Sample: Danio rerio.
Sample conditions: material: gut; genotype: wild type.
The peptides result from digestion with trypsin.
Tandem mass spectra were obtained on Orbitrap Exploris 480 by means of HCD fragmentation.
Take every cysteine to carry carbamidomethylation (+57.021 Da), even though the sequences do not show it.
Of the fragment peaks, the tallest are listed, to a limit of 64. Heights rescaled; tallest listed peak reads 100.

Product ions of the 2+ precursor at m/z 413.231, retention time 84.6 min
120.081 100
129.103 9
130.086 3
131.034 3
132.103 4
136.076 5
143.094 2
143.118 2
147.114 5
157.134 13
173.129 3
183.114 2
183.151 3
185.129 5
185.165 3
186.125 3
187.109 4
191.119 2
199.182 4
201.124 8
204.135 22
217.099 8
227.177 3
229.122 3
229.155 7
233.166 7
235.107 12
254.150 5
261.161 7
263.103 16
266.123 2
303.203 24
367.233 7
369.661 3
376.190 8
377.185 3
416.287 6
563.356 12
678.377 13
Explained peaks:
mz,ion
120.081,immonium F
129.103,y1-H2O+
130.086,y1-NH3+
147.114,y1+
186.125,y2-H2O+
187.109,y2-NH3+
204.135,y2+
233.166,int FI-CO
235.107,a2+
261.161,int FI
263.103,b2+
303.203,y3+
376.190,int DFI
416.287,y4+
563.356,y5+
678.377,y6+
Proposed sequence: FDFIVGK (confidence 99%)
Formula: C41H60N8O10
Theoretical neutral mass: 824.4432 Da
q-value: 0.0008
Source protein: Protein RRP5 homolog (pdcd11, A0A8M1NCQ8)
Stretches of unproven order: none